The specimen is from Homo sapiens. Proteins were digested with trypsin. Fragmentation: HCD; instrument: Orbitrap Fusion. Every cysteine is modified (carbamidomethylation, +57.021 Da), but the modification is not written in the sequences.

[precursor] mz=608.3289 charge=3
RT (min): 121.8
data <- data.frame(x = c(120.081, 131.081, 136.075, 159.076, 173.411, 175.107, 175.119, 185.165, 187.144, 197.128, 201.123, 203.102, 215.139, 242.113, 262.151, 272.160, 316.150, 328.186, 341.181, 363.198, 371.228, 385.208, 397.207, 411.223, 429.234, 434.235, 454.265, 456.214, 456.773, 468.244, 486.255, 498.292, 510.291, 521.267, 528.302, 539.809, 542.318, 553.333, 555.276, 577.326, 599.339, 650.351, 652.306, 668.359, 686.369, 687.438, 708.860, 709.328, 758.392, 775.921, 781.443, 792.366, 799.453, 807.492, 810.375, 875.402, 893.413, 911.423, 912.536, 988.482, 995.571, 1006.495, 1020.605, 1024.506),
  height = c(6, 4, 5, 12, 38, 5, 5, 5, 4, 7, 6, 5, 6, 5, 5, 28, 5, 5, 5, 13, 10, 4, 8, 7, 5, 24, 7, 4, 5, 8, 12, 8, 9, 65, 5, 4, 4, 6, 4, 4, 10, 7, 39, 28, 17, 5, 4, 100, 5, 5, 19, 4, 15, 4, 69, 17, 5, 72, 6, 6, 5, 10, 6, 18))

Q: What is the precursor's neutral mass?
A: Result 1821.965 Da; calc: (m/z − 1.00728) × 3.

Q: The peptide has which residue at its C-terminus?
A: Arginine [R].

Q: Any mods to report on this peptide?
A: No modification to report.

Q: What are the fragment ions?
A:
131.081: a2+
159.076: b2+
175.107: internal TT-CO
175.119: y1+
187.144: internal LT-CO
197.128: internal LT-H2O
201.123: internal IS
203.102: internal TT
215.139: internal LT
262.151: y2+
272.160: b3+
316.150: internal DIS
328.186: internal IVD
363.198: y3+
371.228: b4+
385.208: internal GIVD
429.234: internal DISI
434.235: y4+
456.214: y9++
468.244: b5-H2O+
486.255: b5+
521.267: y5+
599.339: b6+
652.306: y6+
668.359: b7-H2O+
686.369: b7+
709.328: y7+
781.443: b8-H2O+
792.366: y8-H2O+
799.453: b8+
810.375: y8+
893.413: y9-H2O+
911.423: y9+
912.536: b9+
995.571: b10-H2O+
1006.495: y10-H2O+
1024.506: y10+

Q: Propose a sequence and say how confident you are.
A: TGIVDISILTTGMSATSR
Probability correct: 99%